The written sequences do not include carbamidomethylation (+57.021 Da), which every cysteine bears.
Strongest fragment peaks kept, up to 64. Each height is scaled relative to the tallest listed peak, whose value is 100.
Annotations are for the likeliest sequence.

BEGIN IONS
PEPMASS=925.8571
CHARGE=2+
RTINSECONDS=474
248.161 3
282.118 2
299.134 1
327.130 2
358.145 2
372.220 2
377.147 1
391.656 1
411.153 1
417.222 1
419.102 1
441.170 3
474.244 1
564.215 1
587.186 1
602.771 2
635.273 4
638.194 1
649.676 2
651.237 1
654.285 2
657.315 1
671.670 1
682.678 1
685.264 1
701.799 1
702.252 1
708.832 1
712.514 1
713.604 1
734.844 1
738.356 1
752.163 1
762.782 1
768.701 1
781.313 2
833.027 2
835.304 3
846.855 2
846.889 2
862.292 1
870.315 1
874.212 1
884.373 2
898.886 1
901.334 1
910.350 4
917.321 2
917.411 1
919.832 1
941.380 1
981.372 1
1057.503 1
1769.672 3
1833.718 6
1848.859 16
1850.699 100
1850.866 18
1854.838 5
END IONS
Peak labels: 417.222 is y4, 474.244 is y5, 781.313 is y7, 910.350 is y8, 981.372 is y9, 762.782 is y15^2, 327.130 is b2, 441.170 is b3, 870.315 is b8, 941.380 is b9, 835.304 is y16-H2O^2, 299.134 is a2, 917.321 is p-NH3^2, 1850.699 is p
Interpretation: YYNADGGEAEM(+15.99)CGNGAR - 0.90
Mods: oxidation on M11
Elemental formula: C73H107N23O30S2
Theoretical neutral mass: 1849.6996 Da
Precursor mass error: +0.0 ppm
Intensity explained: 54%
Cleavages seen: 7 of 16
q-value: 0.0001
Taxon: Akkermansia muciniphila
Order not fixed by the main ion series: A4-E8, M11-C12, N14-R17

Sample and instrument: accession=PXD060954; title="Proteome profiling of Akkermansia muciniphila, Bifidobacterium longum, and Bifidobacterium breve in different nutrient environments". The analysed material came from Akkermansia muciniphila ATCC BAA-835. Sample conditions: strain: ATCC BAA-835; treatment: monoculture; medium: BHI base medium; material: cell pellet; time: 24 h. The protein sample was treated with trypsin for digestion. Spectra were acquired on timsTOF Pro.